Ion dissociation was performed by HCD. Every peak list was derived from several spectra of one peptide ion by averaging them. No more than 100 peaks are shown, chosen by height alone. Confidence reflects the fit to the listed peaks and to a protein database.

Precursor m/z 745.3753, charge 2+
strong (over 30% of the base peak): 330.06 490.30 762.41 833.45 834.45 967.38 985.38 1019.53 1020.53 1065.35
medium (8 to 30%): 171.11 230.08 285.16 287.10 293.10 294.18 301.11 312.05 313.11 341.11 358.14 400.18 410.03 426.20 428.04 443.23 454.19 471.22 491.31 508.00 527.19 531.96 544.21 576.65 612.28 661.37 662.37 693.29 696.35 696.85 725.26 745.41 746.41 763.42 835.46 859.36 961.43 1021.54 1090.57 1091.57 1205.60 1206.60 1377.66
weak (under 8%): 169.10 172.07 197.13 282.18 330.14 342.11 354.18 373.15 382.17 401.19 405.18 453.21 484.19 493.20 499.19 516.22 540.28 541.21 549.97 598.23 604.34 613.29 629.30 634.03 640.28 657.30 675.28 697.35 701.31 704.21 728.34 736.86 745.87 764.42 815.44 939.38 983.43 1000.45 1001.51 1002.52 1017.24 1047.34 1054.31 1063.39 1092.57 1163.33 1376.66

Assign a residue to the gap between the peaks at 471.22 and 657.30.
The spacing of 186.08 matches tryptophan (W), whose residue mass is 186.08.

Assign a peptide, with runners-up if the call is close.
IGNDAWATGNPVFK
Probability correct: 99%

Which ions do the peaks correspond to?
b2 = 171.11 | int(GN) = 172.07 | int(PV) = 197.13 | int(ND) = 230.08 | b3 = 285.16 | int(GND) = 287.10 | y2 = 294.18 | int(NDA) = 301.11 | int(GNDA) = 358.14 | int(DAW) = 373.15 | b4-18 = 382.17 | b4 = 400.18 | b4 iso1 = 401.19 | a5 = 443.23 | b5-18 = 453.21 | b5-17 = 454.19 | b5 = 471.22 | y4 = 490.30 | y4 iso1 = 491.31 | y5 = 604.34 | a6 = 629.30 | b6-17 = 640.28 | b6 = 657.30 | y6 = 661.37 | y6 iso1 = 662.37 | b7 = 728.34 | parent-17^2 = 736.86 | y7 = 762.41 | y7 iso1 = 763.42 | y7 iso2 = 764.42 | y8-18 = 815.44 | y8 = 833.45 | y8 iso1 = 834.45 | y8 iso2 = 835.46 | b10-17 = 983.43 | b10 = 1000.45 | y9 = 1019.53 | y9 iso1 = 1020.53 | y9 iso2 = 1021.54 | y10 = 1090.57 | y10 iso1 = 1091.57 | y10 iso2 = 1092.57 | y11 = 1205.60 | y11 iso1 = 1206.60 | y13 = 1376.66 | y13 iso1 = 1377.66

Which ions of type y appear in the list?
y2, y4, y5, y6, y7, y8, y9, y10, y11 and y13.

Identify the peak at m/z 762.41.
The ion y7 accounts for m/z 762.41: the last 7 residues (TGNPVFK), charge 1+.

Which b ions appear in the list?
b2, b3, b4, b5, b6, b7 and b10.